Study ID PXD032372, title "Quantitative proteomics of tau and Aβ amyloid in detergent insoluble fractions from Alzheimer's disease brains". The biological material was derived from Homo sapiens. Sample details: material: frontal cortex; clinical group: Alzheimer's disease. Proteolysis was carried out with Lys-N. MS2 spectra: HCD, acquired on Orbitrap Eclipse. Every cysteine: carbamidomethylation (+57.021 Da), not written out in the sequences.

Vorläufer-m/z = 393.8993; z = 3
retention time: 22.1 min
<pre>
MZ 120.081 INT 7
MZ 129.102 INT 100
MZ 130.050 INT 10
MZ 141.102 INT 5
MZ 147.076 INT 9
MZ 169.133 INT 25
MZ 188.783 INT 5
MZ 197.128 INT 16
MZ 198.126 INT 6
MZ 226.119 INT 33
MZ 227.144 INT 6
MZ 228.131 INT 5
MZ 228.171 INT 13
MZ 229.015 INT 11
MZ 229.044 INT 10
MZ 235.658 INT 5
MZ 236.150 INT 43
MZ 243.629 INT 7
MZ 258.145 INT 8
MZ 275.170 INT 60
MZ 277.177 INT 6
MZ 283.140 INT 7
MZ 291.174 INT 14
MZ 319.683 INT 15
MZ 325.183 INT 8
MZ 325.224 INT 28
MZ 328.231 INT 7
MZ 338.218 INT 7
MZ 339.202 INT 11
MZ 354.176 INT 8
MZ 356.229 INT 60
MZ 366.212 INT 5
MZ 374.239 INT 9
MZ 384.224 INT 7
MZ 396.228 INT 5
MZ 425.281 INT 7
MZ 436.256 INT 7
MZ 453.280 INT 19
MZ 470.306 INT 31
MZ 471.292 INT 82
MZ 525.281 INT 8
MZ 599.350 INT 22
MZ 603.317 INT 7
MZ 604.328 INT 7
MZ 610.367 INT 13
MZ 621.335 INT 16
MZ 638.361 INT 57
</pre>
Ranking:
* KNIPQGAPVKQ	very high, 99%
Modified residues: none; Elemental formula: C52H90N16O15; Error: -0.9 ppm; Bond coverage: 8 of 10; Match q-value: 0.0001; Protein: NAD(P) transhydrogenase, mitochondrial (NNT, Q13423); Order taken from the database: K1-I3
Peaks accounted for:
* 147.076 = y1 +Q
* 275.170 = y2 +K
* 374.239 = y3 +V
* 471.292 = y4 +P
* 236.150 = y4^2+
* 599.350 = y6 +GA
* 356.229 = b3 +KNI
* 453.280 = b4 +P
* 227.144 = b4^2+
* 291.174 = b5^2+ +Q
* 638.361 = b6 +G
* 319.683 = b6^2+
* 130.050 = y1-NH3
* 258.145 = y2-NH3
* 226.119 = b2-NH3
* 338.218 = b3-H2O
* 339.202 = b3-NH3
* 436.256 = b4-NH3
* 621.335 = b6-NH3
* 328.231 = a3
* 610.367 = a6
* 169.133 = int(PV-CO)
* 197.128 = int(PV)
* 228.171 = int(VK)
* 283.140 = int(PQG)
* 325.224 = int(PVK)
* 354.176 = int(PQGA)